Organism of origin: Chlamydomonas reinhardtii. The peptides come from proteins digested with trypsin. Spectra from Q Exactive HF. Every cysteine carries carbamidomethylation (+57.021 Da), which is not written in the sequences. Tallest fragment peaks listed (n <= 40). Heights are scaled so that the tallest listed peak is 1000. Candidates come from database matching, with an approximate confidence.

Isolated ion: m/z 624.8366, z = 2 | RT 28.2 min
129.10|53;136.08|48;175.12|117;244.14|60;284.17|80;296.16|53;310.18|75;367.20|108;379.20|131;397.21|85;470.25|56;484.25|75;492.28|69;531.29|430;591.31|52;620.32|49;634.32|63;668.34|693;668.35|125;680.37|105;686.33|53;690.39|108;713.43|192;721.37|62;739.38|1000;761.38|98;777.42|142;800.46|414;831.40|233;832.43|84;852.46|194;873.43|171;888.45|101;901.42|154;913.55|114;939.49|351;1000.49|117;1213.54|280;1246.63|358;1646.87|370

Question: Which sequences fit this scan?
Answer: {"[Gln->pyro-Glu]-QVVSIAHGGLER": "secure, 99%"}

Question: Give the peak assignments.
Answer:
* 175.12 = y1+
* 310.18 = b3+
* 379.20 = b4-H2O+
* 397.21 = b4+
* 470.25 = y9++
* 492.28 = b5-H2O+
* 531.29 = y5+
* 668.35 = y6+
* 721.37 = y7-H2O+
* 739.38 = y7+
* 832.43 = b9+
* 852.46 = y8+
* 939.49 = y9+
Probably mixed in: RPTEVSCAVM[Oxidation]SGQYLSPAELKR, charge 4, m/z 624.56; its peaks: b4+ 484.25, y6+ 713.43, y7+ 800.46, b8+ 901.42, b9+ 1000.49